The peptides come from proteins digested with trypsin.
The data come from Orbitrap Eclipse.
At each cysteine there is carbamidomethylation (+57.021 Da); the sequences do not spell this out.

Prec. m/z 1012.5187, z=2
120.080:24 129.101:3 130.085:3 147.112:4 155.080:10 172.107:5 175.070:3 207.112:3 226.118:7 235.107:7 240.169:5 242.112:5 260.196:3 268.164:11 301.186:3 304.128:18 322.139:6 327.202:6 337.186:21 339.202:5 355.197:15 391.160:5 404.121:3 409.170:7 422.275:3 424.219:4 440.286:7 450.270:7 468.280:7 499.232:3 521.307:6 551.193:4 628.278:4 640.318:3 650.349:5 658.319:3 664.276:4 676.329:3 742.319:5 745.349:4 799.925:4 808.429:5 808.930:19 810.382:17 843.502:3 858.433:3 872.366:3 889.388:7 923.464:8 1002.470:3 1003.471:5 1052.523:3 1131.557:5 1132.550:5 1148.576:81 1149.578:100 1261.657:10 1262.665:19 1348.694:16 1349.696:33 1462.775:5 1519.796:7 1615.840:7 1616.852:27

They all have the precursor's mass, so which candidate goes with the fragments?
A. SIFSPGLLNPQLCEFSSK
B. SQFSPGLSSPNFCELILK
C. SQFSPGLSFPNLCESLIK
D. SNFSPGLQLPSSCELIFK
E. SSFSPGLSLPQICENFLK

Which one? E, SSFSPGLSLPQICENFLK. b and y ions matched in the spectrum: 1 for A, 2 for B, 2 for C, 1 for D and 15 for E.

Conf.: 90%
Identified fragments: 120.08 is imm. F, 129.10 is y1-H2O, 130.09 is y1-NH3, 147.11 is y1, 175.07 is b2, 242.11 is int(SPG), 260.20 is y2, 268.16 is int(PGL), 304.13 is b3-H2O, 322.14 is b3, 339.20 is int(LPQ), 355.20 is int(SPGL), 391.16 is b4-H2O, 404.12 is int(CEN), 409.17 is b4, 468.28 is int(PGLSL), 499.23 is int(PQIC), 521.31 is y4, 551.19 is int(CENF), 628.28 is int(PQICE), 650.35 is y5, 658.32 is b7-H2O, 676.33 is b7, 742.32 is int(PQICEN), 745.35 is b8-H2O, 808.43 is y14^2, 810.38 is y6, 858.43 is b9-H2O, 923.46 is y7, 1131.56 is y9-NH3, 1148.58 is y9, 1149.58 is y9 13C, 1261.66 is y10, 1348.69 is y11, 1615.84 is y14